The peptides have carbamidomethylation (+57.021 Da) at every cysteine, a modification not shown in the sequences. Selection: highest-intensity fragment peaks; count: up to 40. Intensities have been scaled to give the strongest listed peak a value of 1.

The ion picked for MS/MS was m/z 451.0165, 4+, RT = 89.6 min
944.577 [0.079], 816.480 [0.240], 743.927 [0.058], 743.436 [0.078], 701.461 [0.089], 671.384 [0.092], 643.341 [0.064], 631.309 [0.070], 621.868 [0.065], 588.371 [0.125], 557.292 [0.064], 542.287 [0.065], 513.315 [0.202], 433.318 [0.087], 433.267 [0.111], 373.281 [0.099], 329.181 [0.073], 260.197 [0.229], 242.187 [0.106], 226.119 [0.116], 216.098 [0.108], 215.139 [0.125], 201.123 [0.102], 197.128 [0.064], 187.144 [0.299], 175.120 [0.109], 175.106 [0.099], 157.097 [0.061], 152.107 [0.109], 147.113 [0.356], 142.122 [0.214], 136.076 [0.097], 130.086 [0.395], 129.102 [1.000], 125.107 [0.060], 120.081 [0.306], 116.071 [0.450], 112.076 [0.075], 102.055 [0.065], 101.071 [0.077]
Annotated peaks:
ion	m/z
y1+	147.113
y2+	260.197
y3+	373.281
y3++	187.144
y5+	588.371
y6+	701.461
y7+	816.480
y8+	944.577
y11++	621.868
y13++	743.436
b2+	215.139
y1-H2O+	129.102
y1-NH3+	130.086
y2-H2O+	242.187
b2-H2O+	197.128
b5-NH3+	542.287
int. LSQ	329.181
Q immonium	101.071
Potential peptides:
1. LTTDKANIKDLSQILK (99%)
Mods: none
Molecular formula: C79H141N21O26
Calculated monoisotopic mass: 1800.0357 Da
Precursor mass error: +0.7 ppm
Explained intensity: 57%
Source protein: Syntaxin-binding protein 2 (STXBP2, Q15833)
Protein positions: 316-331
Neutral mass: 1800.037 Da

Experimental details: Organism(s): Homo sapiens. Recorded for this sample: material: peripheral blood mononuclear cells; treatment: inflammatory stimulation; extract: nuclear proteins; method: Q Exactive LC-MS/MS. Proteins were subjected to digestion with trypsin. The method of fragmentation was HCD.